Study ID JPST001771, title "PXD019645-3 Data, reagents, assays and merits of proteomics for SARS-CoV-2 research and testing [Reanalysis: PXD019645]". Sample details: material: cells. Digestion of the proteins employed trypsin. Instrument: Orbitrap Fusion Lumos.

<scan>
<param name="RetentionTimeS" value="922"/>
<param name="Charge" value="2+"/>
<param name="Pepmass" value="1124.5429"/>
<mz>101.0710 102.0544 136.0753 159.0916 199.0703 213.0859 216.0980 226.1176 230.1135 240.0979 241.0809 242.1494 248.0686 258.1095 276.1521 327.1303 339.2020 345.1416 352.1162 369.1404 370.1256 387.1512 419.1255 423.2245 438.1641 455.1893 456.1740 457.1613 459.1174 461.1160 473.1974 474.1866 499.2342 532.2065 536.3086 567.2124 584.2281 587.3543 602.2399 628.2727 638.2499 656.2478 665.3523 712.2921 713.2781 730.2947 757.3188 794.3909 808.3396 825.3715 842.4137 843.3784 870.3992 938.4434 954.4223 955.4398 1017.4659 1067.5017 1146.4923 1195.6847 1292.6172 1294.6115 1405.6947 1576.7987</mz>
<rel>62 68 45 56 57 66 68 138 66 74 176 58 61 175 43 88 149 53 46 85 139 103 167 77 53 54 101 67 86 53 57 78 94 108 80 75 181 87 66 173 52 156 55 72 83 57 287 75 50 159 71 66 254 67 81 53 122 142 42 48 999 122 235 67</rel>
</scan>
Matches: {"QEESQAGIIPQLC(cam)EELFEK": "high"}
PTMs: carbamidomethylation on C13 | Error: -0.7 ppm | Share of listed intensity explained: 76% | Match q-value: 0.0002 | Measured neutral mass: 2247.071 Da
Assigned peaks:
a1	101.07
imm E	102.05
SQ internal	216.10
PQ internal	226.12
a2	230.11
b2-H2O	240.10
b2-NH3	241.08
QL internal	242.15
b2	258.11
y2	276.15
ESQ-H2O internal	327.13
IPQ internal	339.20
ESQ internal	345.14
b3-H2O	369.14
b3-NH3	370.13
b3	387.15
C(cam)EE internal	419.13
y3	423.22
b4-H2O	456.17
b4-NH3	457.16
b4	474.19
PQLC(cam) internal	499.23
LC(cam)EE internal	532.21
y4	536.31
b5-H2O	584.23
b5	602.24
PQLC(cam)E internal	628.27
b6-NH3	656.25
y5	665.35
b7-H2O	712.29
b7-NH3	713.28
b7	730.29
PQLC(cam)EE internal	757.32
y6	794.39
b8-H2O	825.37
b8	843.38
b9-H2O	938.44
y7	954.42
y8	1067.50
y10	1292.62
y11	1405.69